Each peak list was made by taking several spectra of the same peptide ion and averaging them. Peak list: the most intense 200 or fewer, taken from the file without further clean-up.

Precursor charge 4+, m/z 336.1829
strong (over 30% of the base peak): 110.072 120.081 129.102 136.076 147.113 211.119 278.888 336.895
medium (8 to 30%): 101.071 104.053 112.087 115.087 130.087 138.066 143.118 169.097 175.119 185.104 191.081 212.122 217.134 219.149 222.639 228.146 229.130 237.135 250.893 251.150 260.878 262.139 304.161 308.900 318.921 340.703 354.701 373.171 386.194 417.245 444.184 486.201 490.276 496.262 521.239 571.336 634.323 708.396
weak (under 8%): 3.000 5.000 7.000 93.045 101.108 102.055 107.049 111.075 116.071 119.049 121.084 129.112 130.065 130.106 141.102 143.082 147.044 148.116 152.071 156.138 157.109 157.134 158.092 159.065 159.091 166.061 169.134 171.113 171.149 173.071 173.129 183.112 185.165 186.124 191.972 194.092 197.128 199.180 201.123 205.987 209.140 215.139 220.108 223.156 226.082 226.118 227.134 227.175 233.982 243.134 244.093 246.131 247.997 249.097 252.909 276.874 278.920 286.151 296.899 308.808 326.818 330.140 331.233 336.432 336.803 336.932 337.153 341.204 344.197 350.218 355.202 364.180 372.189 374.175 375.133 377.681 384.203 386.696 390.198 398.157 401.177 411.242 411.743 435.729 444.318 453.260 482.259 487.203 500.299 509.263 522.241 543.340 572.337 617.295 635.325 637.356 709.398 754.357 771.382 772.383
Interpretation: ARPFVHIMQDK
Estimated probability: 99%
Other possibilities: nothing close
Modified residues: none
Molecular formula: C60H96N18O15S
Calculated mass: 1340.7023 Da
Bonds covered: 9 of 10
Protein: Bifunctional glutathionylspermidine synthetase/amidase (gss, P0AES0)
Organism: Escherichia coli
Peak identities: 101.071 -> Q immonium, 101.108 -> K immonium, 104.053 -> M immonium, 110.072 -> H immonium, 111.075 -> H immonium iso1, 112.087 -> R-17 immonium, 120.081 -> F immonium, 121.084 -> F immonium iso1, 129.102 -> y1-18, 129.112 -> R immonium, 130.087 -> y1-17, 147.113 -> y1, 148.116 -> y1 iso1, 209.140 -> internal-VH-28, 211.119 -> b2-17, 212.122 -> b2-17 iso1, 223.156 -> internal-HI-28, 228.146 -> b2, 237.135 -> internal-VH, 244.093 -> internal-QD, 251.150 -> internal-HI, 262.139 -> y2, 344.197 -> internal-PFV, 350.218 -> internal-VHI, 354.701 -> b6(2+), 355.202 -> b6(2+) iso1, 372.189 -> y3-18, 373.171 -> y3-17, 374.175 -> y3-17 iso1, 375.133 -> internal-MQD, 377.681 -> y6-17(2+), 384.203 -> internal-FVH, 386.194 -> y6(2+), 386.696 -> y6(2+) iso1, 390.198 -> y3, 411.242 -> b7(2+), 411.743 -> b7(2+) iso1, 435.729 -> y7(2+), 500.299 -> internal-RPFV, 509.263 -> y8(2+), 521.239 -> y4, 522.241 -> y4 iso1, 543.340 -> a5, 571.336 -> b5, 572.337 -> b5 iso1, 617.295 -> y5-17, 634.323 -> y5, 635.325 -> y5 iso1, 708.396 -> b6, 709.398 -> b6 iso1, 754.357 -> y6-17, 771.382 -> y6, 772.383 -> y6 iso1

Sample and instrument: The sample is from Escherichia coli. Precursors were fragmented using HCD.